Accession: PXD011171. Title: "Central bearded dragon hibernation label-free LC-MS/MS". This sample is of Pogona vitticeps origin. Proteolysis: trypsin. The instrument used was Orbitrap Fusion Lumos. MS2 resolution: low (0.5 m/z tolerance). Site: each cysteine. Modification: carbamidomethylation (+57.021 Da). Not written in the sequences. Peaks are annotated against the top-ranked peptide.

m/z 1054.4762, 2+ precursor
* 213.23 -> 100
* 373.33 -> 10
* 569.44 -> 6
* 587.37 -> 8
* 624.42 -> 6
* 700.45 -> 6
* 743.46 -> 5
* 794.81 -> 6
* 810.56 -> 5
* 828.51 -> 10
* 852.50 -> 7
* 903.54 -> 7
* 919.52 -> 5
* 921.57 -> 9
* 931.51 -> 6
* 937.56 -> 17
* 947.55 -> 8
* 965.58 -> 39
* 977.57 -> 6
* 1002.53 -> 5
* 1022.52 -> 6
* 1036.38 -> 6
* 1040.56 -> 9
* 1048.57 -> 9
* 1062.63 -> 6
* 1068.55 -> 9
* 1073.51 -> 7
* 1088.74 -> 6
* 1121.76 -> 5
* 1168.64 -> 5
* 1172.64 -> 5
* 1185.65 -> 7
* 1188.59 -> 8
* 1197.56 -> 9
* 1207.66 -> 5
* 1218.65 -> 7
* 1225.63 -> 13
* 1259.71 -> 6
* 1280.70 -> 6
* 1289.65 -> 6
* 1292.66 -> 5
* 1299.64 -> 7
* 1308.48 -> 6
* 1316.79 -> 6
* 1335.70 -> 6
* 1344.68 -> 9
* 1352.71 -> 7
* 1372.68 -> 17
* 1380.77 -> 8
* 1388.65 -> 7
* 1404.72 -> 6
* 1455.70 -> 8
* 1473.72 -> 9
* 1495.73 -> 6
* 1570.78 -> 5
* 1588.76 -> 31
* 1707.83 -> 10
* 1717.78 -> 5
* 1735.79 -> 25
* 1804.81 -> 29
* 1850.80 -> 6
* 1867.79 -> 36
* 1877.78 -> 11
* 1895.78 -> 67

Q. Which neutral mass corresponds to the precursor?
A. The expression (m/z − 1.00728) × 2 evaluates to 2106.938 Da.

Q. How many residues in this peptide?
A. 18 residues.

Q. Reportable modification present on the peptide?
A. No, nothing to report.

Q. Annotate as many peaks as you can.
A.
213.23,y(2)+ +PP
1280.70,y(10)+
1707.83,y(14)+
587.37,b(6)+
700.45,b(7)+ +L
828.51,b(8)+ +Q
965.58,b(9)+ +H
1062.63,b(10)+ +P
1225.63,b(11)+ +Y
1372.68,b(12)+ +F
1473.72,b(13)+ +T
1588.76,b(14)+ +D
1735.79,b(15)+ +F
1895.78,b(16)+ +C
569.44,b(6)-H2O+
810.56,b(8)-H2O+
947.55,b(9)-H2O+
1207.66,b(11)-H2O+
1455.70,b(13)-H2O+
1570.78,b(14)-H2O+
1717.78,b(15)-H2O+
1877.78,b(16)-H2O+
937.56,a(9)+
1197.56,a(11)+
1344.68,a(12)+
373.33,y(3)+ or a(4)+

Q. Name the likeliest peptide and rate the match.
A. ISAEDALQHPYFTDFCPP (confident, 99%)

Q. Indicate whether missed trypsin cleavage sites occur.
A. No site was missed.

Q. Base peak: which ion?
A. m/z 213.23 is assigned as y(2)+, that is, the last 2 residues (PP), charge 1+.